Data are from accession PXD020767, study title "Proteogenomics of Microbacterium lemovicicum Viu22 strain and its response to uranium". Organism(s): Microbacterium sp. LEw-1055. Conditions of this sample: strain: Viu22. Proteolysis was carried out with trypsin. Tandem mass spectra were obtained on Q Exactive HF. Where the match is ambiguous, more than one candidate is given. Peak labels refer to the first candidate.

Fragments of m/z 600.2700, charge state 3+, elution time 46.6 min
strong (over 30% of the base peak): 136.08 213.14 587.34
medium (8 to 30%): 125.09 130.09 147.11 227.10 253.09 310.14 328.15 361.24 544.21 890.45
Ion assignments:
y(1) +K 147.11
y(3) +TL 361.24
y(5) +PE 587.34
y(8) +TSD 890.45
y(1)-17 130.09
internal PE 227.10
internal DH 253.09
internal PET 328.15
imm(Y) 136.08
Matches:
  MGADHYYATSDPETLK	0.90
Elemental formula: C78H115N19O28S | Monoisotopic mass: 1797.7880 Da | Precursor error: +0.1 ppm | Matched intensity: 79% | Backbone bonds with an ion: 4 of 15 | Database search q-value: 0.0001 | Precursor neutral mass: 1797.788 Da